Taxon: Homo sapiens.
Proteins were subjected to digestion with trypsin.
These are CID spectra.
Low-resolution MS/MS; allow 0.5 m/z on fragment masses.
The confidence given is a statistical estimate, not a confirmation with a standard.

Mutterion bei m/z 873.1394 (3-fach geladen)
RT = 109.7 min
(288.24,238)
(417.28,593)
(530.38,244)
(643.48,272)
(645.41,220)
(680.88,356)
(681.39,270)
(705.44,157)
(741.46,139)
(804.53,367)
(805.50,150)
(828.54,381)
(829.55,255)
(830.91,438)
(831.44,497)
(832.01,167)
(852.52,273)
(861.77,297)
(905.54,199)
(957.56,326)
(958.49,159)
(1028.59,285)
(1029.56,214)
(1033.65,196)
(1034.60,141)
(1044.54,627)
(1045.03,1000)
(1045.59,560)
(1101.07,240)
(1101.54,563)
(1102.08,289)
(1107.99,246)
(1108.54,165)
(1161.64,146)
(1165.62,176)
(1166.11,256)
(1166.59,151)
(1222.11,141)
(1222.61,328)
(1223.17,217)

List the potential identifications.
[+304.2071]-ASLEVTQQQATQAEGQLLELR
Chance of being right: 99%

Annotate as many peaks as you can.
y2	288.24
y3	417.28
y4	530.38
y5	643.48
y7	828.54
y8	957.56
y9	1028.59
b4	705.44
b5	804.53
b6	905.54
b7	1033.65
b8	1161.64
b9^2+	645.41
b10^2+	680.88
b13^2+	831.44
b17^2+	1045.03
b18^2+	1101.54
b19^2+	1165.62
b20^2+	1222.61
b5 iso1	805.50
y7 iso1	829.55
y8 iso1	958.49
y9 iso1	1029.56
b7 iso1	1034.60

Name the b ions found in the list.
b4, b5, b6, b7, b8, b9, b10, b13, b17, b18, b19 and b20.

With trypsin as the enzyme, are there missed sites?
Missed sites: 0.

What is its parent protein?
E3 ubiquitin-protein ligase TRIM65 (TRIM65, Q6PJ69), residues 143 to 163.

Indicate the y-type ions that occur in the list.
y2, y3, y4, y5, y7, y8 and y9.